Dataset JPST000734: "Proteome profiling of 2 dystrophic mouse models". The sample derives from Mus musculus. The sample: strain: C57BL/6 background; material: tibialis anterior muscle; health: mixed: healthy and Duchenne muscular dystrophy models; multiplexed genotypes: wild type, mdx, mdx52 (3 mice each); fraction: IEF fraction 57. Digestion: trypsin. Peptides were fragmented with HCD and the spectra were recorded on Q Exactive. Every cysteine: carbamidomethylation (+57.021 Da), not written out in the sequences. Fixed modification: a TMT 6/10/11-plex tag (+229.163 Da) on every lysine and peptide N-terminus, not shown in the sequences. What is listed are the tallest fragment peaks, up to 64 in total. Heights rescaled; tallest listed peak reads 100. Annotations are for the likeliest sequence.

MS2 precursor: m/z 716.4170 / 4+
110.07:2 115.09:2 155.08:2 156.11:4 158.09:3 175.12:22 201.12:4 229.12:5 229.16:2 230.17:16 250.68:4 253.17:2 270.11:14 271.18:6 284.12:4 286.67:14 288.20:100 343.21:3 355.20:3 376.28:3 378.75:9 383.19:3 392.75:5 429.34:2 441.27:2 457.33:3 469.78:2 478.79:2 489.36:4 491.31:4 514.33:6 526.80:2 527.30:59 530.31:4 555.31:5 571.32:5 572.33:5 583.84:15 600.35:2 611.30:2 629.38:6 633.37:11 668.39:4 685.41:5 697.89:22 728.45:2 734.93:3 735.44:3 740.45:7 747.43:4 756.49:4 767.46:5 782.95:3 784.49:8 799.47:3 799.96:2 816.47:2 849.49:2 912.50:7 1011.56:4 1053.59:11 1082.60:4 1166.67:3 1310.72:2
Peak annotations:
155.08	PG internal
158.09	y1-NH3
175.12	y1
201.12	DI-CO internal
229.12	DI internal
229.16	b2++
230.17	intact tag
270.11	PGD internal
271.18	y2-NH3
284.12	PAD internal
286.67	b3++
288.20	y2
343.21	b4++
383.19	PGDI internal
392.75	b5++
429.34	KV-CO internal
441.27	b6++
457.33	KV internal
469.78	b7++
514.33	y7++
527.30	b8++
530.31	GDK internal
555.31	b3-NH3
571.32	y5
572.33	b3
583.84	b9++
600.35	y9++
611.30	PGDIVE internal
629.38	VGDK internal
633.37	b10++
668.39	b4-NH3
697.89	b11++
734.93	y12++
735.44	y12++ isotope
747.43	b12++
756.49	a5
767.46	b5-NH3
782.95	b13++
784.49	b5
1053.59	b8
1166.67	b9
ID: ARDIVPGDIVEVAVGDKVPADIR
Match probability: 75%
Competing matches: ARDIVPGDIVEVAVGDKVPADLR (20%)
The I/L forms fit the peaks equally well.